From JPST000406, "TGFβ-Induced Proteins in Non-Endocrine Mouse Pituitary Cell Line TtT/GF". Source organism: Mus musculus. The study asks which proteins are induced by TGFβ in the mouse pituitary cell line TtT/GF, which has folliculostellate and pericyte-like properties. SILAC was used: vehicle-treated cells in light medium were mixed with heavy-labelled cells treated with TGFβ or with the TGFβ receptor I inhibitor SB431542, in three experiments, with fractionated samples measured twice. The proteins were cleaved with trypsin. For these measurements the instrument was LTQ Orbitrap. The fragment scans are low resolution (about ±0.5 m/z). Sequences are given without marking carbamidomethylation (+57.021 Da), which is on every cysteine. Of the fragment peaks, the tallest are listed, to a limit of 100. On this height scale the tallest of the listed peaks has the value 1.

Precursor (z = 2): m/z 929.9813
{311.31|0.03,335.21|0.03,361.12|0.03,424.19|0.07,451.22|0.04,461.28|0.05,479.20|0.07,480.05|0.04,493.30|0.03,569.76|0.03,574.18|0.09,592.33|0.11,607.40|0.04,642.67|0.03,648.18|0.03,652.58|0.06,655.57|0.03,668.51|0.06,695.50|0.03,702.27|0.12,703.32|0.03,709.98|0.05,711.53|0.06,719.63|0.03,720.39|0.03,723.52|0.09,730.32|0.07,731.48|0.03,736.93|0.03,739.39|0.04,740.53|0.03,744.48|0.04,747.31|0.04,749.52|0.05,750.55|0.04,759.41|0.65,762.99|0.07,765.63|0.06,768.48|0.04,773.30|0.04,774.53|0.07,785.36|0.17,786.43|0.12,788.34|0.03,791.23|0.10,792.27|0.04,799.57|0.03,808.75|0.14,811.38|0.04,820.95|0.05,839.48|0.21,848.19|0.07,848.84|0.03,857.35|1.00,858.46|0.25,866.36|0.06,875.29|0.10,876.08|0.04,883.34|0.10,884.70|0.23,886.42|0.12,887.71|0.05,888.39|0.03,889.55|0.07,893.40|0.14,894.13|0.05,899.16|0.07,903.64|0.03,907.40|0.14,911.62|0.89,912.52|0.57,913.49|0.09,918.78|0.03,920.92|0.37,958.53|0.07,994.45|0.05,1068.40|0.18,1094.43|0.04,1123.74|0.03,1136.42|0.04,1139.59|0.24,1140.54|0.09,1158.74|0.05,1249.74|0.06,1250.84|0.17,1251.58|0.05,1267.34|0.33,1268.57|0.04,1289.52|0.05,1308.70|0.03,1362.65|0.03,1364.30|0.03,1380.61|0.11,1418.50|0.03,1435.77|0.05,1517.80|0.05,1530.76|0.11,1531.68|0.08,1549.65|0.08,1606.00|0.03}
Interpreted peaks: 311.31 (y3 +GTK(+6.02)); 424.19 (y4 +I); 723.52 (y7 +GNQ); 883.34 (y8 +C); 1068.40 (y10 +GQ); 1139.59 (y11 +A); 1267.34 (y12 +Q); 1380.61 (y13 +I); 1517.80 (y14 +H); 759.41 (y14++); 808.75 (y15++ +V); 479.20 (b4); 592.33 (b5 +I); 720.39 (b6 +Q); 791.23 (b7 +A); 1136.42 (b10 +GQC); 1435.77 (b13 +GNQ); 866.36 (y8-NH3); 994.45 (y9-NH3); 1362.65 (y13-H2O); 461.28 (b4-H2O); 574.18 (b5-H2O); 702.27 (b6-H2O); 773.30 (b7-H2O); 958.53 (b9-H2O); 1289.52 (b12-H2O); 1418.50 (b13-NH3); 1530.76 (b14-H2O); 451.22 (a4); 920.92 (precursor-H2O++); 792.27 (b7 M+1); 1140.54 (y11 M+1)
Putative IDs:
  EIVHIQAGQCGNQIGTK(+6.02) - 0.99
Modified residues: a heavy SILAC label on K17 | Formula: C71[13C]6H129N25O26S | Calculated mass: 1857.9463 Da | Bond coverage: 10 of 16 | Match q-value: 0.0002 | Protein: Tubulin beta-6 chain (Tubb6, Q922F4) | Organism: Mus musculus | Observed mass: 1857.948 Da | Order taken from the database: E1-I2, G8-Q9, G11-Q13, G15-K17